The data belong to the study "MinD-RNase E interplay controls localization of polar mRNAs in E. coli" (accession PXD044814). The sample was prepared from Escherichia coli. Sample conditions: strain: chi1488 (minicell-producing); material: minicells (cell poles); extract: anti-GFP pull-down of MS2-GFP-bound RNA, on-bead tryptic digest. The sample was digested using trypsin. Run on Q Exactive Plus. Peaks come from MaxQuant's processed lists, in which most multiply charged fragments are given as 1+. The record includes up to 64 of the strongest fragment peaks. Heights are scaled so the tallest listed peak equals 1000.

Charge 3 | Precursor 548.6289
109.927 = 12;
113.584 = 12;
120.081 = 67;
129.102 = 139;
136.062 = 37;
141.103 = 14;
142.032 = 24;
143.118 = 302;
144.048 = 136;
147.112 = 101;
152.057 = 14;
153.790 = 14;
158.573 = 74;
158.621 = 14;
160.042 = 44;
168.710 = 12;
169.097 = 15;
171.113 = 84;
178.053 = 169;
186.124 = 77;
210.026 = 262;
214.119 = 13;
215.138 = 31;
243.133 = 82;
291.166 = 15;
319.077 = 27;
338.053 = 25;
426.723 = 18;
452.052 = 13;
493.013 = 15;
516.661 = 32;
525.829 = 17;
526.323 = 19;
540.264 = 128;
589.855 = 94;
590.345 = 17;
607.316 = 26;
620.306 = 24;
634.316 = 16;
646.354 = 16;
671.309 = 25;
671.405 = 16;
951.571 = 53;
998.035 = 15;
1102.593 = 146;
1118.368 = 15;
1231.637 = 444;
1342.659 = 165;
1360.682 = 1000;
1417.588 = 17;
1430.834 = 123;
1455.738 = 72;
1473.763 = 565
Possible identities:
* GLIEESVNRVQQGSK (confidence 0.99)
Modified residues: none
Molecular formula: C68H118N22O25
Precursor mass error: +0.6 ppm
Share of listed intensity explained: 65%
Protein: Methyl-accepting chemotaxis protein IV (tap, P07018)
Residues: 415-429
Species: Escherichia coli
Measured neutral mass: 1642.865 Da
Ions assigned: 129.102 [y1-H2O], 143.118 [a2], 147.112 [y1], 171.113 [b2], 186.124 [int(VN-CO)], 214.119 [int(VN)], 215.138 [int(IE-CO)], 243.133 [int(IE)], 291.166 [y3], 607.316 [y11-H2O 2+], 646.354 [y6], 1102.593 [y10], 1231.637 [y11], 1342.659 [y12-H2O], 1360.682 [y12], 1473.763 [y13]